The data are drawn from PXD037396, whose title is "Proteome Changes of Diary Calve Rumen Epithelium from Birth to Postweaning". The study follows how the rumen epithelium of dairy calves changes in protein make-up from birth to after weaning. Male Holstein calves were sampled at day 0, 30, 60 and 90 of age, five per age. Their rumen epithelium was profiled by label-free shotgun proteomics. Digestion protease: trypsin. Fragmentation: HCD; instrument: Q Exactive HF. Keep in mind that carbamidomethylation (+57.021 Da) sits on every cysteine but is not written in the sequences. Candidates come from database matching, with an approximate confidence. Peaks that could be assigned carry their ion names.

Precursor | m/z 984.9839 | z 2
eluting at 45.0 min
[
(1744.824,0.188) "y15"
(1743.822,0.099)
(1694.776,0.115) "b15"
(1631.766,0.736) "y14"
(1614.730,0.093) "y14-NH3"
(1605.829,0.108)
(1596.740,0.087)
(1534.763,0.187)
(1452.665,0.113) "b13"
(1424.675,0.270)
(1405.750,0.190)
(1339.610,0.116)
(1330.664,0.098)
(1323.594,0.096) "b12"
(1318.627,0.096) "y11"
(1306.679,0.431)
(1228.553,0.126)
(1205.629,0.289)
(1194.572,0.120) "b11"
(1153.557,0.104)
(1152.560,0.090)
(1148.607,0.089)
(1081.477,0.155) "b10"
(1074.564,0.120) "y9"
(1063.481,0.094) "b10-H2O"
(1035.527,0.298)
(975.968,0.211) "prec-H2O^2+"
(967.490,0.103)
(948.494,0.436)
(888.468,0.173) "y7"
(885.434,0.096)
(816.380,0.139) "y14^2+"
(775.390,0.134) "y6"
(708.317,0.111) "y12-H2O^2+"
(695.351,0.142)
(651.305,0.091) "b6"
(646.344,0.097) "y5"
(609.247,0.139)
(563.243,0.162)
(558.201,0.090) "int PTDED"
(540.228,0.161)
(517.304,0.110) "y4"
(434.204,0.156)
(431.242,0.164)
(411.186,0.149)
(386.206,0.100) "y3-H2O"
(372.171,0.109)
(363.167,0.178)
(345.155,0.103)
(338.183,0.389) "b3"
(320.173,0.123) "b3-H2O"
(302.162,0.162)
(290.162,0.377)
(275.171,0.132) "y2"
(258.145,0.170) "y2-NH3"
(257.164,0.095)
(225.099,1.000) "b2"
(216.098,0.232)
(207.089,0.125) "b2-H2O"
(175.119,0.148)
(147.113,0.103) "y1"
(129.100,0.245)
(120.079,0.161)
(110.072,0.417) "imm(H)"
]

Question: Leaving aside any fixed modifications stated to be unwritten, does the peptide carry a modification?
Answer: No modifications to list.

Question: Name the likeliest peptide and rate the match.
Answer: HSLPTDEDSVLEELEQK, 0.90

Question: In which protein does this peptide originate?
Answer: Microtubule-associated protein 4 (MAP4, P36225), residues 583 to 599.